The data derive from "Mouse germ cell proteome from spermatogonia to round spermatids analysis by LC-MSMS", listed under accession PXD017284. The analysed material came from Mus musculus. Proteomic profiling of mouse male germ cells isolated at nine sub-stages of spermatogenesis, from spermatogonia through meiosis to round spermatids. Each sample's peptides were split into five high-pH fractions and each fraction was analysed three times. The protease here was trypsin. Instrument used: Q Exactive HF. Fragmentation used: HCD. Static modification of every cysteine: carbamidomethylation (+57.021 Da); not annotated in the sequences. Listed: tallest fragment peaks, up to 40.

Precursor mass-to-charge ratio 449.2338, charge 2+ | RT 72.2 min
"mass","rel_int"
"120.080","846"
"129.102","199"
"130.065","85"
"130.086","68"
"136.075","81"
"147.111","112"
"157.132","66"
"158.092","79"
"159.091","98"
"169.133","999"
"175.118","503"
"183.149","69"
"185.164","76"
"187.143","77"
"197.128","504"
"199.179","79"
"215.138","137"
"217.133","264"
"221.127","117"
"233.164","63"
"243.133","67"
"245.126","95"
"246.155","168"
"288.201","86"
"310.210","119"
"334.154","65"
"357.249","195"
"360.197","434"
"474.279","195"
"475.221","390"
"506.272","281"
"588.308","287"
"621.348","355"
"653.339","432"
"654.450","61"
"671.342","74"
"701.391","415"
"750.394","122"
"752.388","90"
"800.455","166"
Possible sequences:
#1 FPFSLMR, 0.98
Modified residues: none | Elemental formula: C43H64N10O9S | Calculated monoisotopic mass: 896.4578 Da | Precursor mass error: -5.3 ppm | Matched intensity: 30% | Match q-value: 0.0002 | Protein's organism: Mus musculus | Residues the ladder does not order: S4-M6
Peak assignments: immonium F at 120.080, y1-NH3 at 158.092, y1 at 175.118, a2 at 217.133, b2 at 245.126, y4 at 506.272, y5 at 653.339, y6 at 750.394